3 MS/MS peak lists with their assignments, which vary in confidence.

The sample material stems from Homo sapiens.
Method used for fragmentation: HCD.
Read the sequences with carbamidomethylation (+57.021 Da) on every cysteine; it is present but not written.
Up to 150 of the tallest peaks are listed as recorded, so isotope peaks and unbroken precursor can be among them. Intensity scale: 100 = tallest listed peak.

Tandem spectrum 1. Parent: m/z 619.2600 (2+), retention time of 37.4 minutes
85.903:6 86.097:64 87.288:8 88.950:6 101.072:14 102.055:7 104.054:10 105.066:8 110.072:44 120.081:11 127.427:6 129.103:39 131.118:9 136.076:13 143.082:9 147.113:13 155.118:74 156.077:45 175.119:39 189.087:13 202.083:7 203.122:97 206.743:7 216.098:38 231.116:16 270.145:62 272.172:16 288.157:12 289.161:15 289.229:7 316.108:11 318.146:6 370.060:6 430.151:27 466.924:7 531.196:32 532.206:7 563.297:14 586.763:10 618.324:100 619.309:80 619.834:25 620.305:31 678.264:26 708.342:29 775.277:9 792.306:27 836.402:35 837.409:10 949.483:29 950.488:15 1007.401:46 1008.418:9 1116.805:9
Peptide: VMSQNFTNCH
Match probability: 99%
Molecular formula: C50H76N16O17S2
Matched intensity: 32%
Bonds covered: 8 of 9
Labelled peaks:
y1 156.077
y2 316.108
y3 430.151
y4 531.196
y5 678.264
y6 792.306
y8 1007.401
b2 231.116
b3 318.146
y6-NH3 775.277
a2 203.122
imm(Q) 101.072
imm(M) 104.054
imm(H) 110.072
imm(F) 120.081

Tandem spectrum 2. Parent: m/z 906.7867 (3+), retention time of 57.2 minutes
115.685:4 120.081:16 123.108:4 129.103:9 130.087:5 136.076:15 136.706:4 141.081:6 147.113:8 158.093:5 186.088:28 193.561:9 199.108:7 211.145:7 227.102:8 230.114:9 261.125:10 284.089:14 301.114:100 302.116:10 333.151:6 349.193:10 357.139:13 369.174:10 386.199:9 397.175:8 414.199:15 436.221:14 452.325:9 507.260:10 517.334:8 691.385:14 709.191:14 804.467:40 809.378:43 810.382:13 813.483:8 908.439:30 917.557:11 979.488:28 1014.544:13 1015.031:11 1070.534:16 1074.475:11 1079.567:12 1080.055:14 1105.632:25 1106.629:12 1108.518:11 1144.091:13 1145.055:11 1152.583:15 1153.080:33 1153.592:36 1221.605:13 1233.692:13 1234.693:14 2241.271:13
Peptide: ANDLFENTN(+0.98)HTQVQSTLLALASMAK
Match probability: 30%
Could also be: ANDLFEN(+0.98)TNHTQVQSTLLALASMAK (prob. 30%); ANDLFENTNHTQ(+0.98)VQSTLLALASMAK (prob. 20%); ANDLFENTNHTQVQ(+0.98)STLLALASMAK (prob. 5%)
Labelled peaks for the first candidate:
y1 147.113
y3 349.193
y4 436.221
y5 507.260
y7 691.385
y8 804.467
y9 917.557
y11 1105.632
y12 1233.692
y19++ 1015.031
y21++ 1153.080
b2 186.088
b3 301.114
b4 414.199
y1-H2O 129.103
y1-NH3 130.087
y20-H2O++ 1070.534
y21-H2O++ 1144.091
b3-NH3 284.089
b4-NH3 397.175
a2 158.093
int(TQ) 230.114
imm(F) 120.081
b3 iso1 302.116
y11 iso1 1106.629
y21++ iso1 1153.592
y12 iso1 1234.693

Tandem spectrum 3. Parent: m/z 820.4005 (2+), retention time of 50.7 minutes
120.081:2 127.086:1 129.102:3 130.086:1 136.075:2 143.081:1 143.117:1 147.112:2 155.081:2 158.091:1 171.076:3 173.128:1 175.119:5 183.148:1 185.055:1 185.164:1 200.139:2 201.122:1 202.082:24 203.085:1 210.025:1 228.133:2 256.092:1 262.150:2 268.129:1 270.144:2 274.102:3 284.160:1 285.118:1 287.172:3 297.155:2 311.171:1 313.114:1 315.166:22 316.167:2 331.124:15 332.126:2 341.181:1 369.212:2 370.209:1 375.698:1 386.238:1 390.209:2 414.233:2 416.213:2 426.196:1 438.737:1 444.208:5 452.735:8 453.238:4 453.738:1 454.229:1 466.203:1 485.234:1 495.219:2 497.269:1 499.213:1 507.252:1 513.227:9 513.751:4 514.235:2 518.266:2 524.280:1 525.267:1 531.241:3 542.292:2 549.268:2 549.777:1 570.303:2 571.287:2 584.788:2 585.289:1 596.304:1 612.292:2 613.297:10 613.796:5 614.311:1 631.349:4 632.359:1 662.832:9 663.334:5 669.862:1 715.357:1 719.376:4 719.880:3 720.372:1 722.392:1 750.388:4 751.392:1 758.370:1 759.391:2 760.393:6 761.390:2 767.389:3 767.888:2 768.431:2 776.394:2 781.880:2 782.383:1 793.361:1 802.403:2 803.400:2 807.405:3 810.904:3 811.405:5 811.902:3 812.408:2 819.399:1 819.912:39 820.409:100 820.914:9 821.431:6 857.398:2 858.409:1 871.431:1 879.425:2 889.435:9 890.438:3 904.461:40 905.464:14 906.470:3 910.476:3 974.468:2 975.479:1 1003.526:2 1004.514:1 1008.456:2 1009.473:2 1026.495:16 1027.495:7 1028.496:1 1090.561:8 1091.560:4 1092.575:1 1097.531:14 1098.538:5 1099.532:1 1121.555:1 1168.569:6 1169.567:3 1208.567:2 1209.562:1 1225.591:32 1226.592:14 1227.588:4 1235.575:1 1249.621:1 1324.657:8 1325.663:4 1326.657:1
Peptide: SNLVGAAHEELQQSR at M+1
Match probability: 90%
Molecular formula: C67H111N23O25
Matched intensity: 68%
Bonds covered: 14 of 14
Labelled peaks:
y1 175.119
y2 262.150
y3 390.209
y4 518.266
y5 631.349
y6 760.393
y7 889.435
y8 1026.495
y8++ 513.751
y9 1097.531
y9++ 549.268
y10 1168.569
y10++ 584.788
y11 1225.591
y11++ 613.297
y12 1324.657
y12++ 662.832
y13++ 719.376
y14++ 776.394
b2 202.082
b3 315.166
b4 414.233
b6 542.292
b8 750.388
b8++ 375.698
b9 879.425
b11 1121.555
b12 1249.621
y1-NH3 158.091
y7-H2O 871.431
y8-NH3 1009.473
y11-NH3 1208.567
y14-H2O++ 767.389
b2-NH3 185.055
b3-H2O 297.155
b5-NH3 454.229
b6-H2O 524.280
b6-NH3 525.267
b7-NH3 596.304
a3 287.172
a4 386.238
a8 722.392
p-H2O++ 810.904
p-NH3++ 811.405
p++ 819.912
int(AA) 143.081
int(NL-CO) 200.139
int(NL) 228.133
int(LQQ) 370.209
b2 iso1 203.085
b3 iso1 316.167
y10++ iso1 585.289
y11++ iso1 613.796
y12++ iso1 663.334
y13++ iso1 719.880
b8 iso1 751.392
y6 iso1 761.390
y14-H2O++ iso1 767.888
p-NH3++ iso1 811.902
p-NH3++ iso2 812.408
p++ iso1 820.409
p++ iso2 820.914
y7 iso1 890.438
y8 iso1 1027.495
y8 iso2 1028.496
y9 iso1 1098.538
y9 iso2 1099.532
y10 iso1 1169.567
y11-NH3 iso1 1209.562
y11 iso1 1226.592
y11 iso2 1227.588
y12 iso1 1325.663
y12 iso2 1326.657